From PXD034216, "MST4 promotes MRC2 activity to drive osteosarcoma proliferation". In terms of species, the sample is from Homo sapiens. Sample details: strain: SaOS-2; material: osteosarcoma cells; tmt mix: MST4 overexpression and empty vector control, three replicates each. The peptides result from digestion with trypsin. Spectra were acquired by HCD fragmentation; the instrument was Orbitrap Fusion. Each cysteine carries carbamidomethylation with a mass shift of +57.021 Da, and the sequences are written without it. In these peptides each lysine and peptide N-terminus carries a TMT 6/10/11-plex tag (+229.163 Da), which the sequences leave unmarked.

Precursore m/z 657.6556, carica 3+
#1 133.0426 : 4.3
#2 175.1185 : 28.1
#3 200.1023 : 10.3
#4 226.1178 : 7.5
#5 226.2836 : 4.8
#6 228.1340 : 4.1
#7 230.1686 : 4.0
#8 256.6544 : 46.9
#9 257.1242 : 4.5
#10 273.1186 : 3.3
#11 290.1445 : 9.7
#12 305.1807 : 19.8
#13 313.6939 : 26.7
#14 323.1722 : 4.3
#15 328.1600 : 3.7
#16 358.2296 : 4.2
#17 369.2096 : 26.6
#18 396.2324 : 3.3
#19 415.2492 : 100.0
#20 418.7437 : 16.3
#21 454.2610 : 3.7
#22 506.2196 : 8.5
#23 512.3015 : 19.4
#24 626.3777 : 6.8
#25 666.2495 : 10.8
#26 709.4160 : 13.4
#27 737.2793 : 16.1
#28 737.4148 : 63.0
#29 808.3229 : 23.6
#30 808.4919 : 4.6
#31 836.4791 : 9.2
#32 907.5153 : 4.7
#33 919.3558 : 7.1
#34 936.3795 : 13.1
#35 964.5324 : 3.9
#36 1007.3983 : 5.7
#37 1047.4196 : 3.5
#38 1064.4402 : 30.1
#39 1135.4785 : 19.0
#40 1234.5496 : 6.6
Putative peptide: AGGPPQVAGAQAACSEDR (secure, 99%)
Mods: only the fixed ones
Formula: C77[13C]4H132N25[15N]O29S
Calculated monoisotopic mass: 1969.9479 Da
Precursor mass error: -1.5 ppm
Matched intensity: 73%
Bonds covered: 14 of 17
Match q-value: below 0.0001
Protein match: Centromere protein H (CENPH, Q9H3R5)
Taxon: Homo sapiens
Neutral mass: 1969.945 Da
Order not fixed by the main ion series: A1-G2, P5-Q6, S15-E16
Labelled peaks:
#1 133.0426 : 4.3 (C(cam) immonium)
#2 175.1185 : 28.1 (y1)
#3 200.1023 : 10.3 (internal AQ)
#4 226.1178 : 7.5 (internal PQ)
#5 226.2836 : 4.8 (n/a)
#6 228.1340 : 4.1 (internal QV)
#7 230.1686 : 4.0 (tag ion)
#8 256.6544 : 46.9 (n/a)
#9 257.1242 : 4.5 (internal GAQ)
#10 273.1186 : 3.3 (y2-NH3)
#11 290.1445 : 9.7 (y2)
#12 305.1807 : 19.8 (n/a)
#13 313.6939 : 26.7 (n/a)
#14 323.1722 : 4.3 (internal PPQ)
#15 328.1600 : 3.7 (internal AGAQ)
#16 358.2296 : 4.2 (b2)
#17 369.2096 : 26.6 (n/a)
#18 396.2324 : 3.3 (n/a)
#19 415.2492 : 100.0 (b3)
#20 418.7437 : 16.3 (n/a)
#21 454.2610 : 3.7 (n/a)
#22 506.2196 : 8.5 (y4)
#23 512.3015 : 19.4 (b4)
#24 626.3777 : 6.8 (n/a)
#25 666.2495 : 10.8 (y5)
#26 709.4160 : 13.4 (a6)
#27 737.2793 : 16.1 (y6)
#28 737.4148 : 63.0 (b6)
#29 808.3229 : 23.6 (y7)
#30 808.4919 : 4.6 (n/a)
#31 836.4791 : 9.2 (b7)
#32 907.5153 : 4.7 (b8)
#33 919.3558 : 7.1 (y8-NH3)
#34 936.3795 : 13.1 (y8)
#35 964.5324 : 3.9 (b9)
#36 1007.3983 : 5.7 (n/a)
#37 1047.4196 : 3.5 (y10-NH3)
#38 1064.4402 : 30.1 (y10)
#39 1135.4785 : 19.0 (y11)
#40 1234.5496 : 6.6 (y12)